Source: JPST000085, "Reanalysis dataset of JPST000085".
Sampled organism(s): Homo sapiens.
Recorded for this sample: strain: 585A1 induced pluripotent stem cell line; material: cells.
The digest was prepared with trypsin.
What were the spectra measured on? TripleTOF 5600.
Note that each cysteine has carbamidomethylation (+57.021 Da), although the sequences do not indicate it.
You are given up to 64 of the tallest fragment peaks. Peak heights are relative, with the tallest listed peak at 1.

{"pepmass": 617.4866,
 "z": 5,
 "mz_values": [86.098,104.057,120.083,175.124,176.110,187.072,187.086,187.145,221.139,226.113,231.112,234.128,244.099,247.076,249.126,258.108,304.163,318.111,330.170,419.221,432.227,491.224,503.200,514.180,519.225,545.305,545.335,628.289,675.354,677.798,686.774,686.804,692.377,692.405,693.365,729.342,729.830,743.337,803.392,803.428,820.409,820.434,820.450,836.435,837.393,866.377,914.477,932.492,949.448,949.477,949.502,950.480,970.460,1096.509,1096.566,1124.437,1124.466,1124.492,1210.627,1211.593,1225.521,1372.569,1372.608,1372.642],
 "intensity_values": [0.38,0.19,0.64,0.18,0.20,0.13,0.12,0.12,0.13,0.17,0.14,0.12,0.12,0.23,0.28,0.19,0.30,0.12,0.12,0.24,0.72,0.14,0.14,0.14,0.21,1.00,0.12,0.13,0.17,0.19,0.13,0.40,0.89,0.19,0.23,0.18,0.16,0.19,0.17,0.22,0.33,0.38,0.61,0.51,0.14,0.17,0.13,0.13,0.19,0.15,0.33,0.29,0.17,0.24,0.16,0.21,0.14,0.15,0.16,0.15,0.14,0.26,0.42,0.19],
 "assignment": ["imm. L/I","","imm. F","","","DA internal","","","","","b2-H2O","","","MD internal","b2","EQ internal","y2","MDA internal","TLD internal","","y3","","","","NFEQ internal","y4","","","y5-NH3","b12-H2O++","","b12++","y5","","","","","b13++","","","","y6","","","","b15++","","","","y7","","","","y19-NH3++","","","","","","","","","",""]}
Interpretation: FTLDCTHPVEDGIMDAANFEQFLQER
Certainty: probable
Modified residues: only the fixed ones | Formula: C134H199N35O45S2 | Monoisotopic mass: 3082.3801 Da | Precursor error: +5.4 ppm | Cleavages seen: 10 of 25 | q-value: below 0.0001 | Measured neutral mass: 3082.397 Da